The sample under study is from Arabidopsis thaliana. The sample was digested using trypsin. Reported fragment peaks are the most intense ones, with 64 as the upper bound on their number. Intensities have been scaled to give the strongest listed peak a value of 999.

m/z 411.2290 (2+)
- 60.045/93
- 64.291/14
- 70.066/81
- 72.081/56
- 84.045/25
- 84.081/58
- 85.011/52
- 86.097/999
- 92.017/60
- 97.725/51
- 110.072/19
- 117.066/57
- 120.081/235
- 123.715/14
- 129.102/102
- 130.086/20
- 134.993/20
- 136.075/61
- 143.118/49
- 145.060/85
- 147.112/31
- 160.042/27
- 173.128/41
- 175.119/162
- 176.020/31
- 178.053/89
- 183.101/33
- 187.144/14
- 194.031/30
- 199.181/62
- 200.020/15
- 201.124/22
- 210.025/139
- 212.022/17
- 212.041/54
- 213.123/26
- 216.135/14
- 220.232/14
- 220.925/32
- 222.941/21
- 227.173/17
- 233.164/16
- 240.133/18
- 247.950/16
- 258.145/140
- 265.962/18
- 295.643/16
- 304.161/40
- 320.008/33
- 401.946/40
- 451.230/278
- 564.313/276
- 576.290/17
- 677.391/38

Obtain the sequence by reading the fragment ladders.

Precursor (2+) at m/z 411.2290: neutral mass 820.443 Da.

y series, C-terminal residue first, counted from water plus a proton (19.018):
y1 175.119: +156.101 = R
y2 304.161: +129.042 = E
y3 451.230: +147.069 = F
y4 564.313: +113.083 = L/I
y5 677.391: +113.078 = L/I
From the last y ion up to MH+: 144.06 = a gap that could be G + S

b series read N-terminus first; origin at a proton (1.007):
b2 145.060: +144.053 = a gap that could be G + S
b3 258.145: +113.085 = L/I

Reading, N- to C-terminus: <gap 144.053>LLFER (unresolved stretches are given as masses). Leu and Ile weigh the same, so both are written L.

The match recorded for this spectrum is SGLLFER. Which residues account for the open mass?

144.053: SG, 144.053 by calculation
The peptide's calculated mass is 820.444 Da.

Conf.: fairly high
Assignments:
  175.119 y1
  304.161 y2
  451.230 y3
  564.313 y4
  677.391 y5
  145.060 b2
  258.145 b3
  240.133 b3-H2O
  60.045 a1
  117.066 a2
  199.181 internal LL-CO
  227.173 internal LL
  84.045 Imm-E-H2O
  86.097 Imm-L/I
  120.081 Imm-F